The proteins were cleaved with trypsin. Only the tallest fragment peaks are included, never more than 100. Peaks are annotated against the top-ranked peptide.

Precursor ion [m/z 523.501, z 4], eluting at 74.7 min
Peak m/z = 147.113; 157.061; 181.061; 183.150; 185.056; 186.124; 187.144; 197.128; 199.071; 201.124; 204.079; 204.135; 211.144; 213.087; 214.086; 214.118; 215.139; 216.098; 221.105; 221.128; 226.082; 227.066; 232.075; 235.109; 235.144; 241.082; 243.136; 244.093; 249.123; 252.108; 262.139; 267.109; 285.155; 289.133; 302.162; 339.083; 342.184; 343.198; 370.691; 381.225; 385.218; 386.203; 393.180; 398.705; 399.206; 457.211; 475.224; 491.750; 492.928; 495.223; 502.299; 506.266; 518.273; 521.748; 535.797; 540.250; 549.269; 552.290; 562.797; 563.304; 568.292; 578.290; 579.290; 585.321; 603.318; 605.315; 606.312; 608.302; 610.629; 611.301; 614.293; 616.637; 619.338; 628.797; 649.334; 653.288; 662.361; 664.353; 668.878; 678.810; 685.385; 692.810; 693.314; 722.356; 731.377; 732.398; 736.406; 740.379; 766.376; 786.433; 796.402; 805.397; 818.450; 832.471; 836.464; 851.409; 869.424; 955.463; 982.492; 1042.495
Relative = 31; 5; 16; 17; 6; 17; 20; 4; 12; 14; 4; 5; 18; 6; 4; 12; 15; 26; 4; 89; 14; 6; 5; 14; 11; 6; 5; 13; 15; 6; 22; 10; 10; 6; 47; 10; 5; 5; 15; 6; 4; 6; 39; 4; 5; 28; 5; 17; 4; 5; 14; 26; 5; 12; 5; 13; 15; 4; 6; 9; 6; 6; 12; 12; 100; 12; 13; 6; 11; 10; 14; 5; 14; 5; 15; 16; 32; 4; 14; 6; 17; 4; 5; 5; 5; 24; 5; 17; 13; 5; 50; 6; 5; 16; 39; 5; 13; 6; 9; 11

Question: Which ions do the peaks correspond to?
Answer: 603.318 (y5), 302.162 (y5++), 393.180 (y3), 147.113 (y1), 457.211 (PLMD internal), 506.266 (y4), 216.098 (a2), 262.139 (y2), 491.750 (y8++), 740.379 (y6), 549.269 (y9++), 370.691 (y6++), 226.082 (b2-H2O), 869.424 (y7), 244.093 (b2), 610.629 (b15+++), 982.492 (y8), 227.066 (b2-NH3), 616.637 (y15+++), 342.184 (PLM internal), 495.223 (DIEH internal), 851.409 (y7-H2O)

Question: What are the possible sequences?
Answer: NEEENHKLDIEHPLMDK, 99%

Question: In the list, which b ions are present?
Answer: b2 and b15.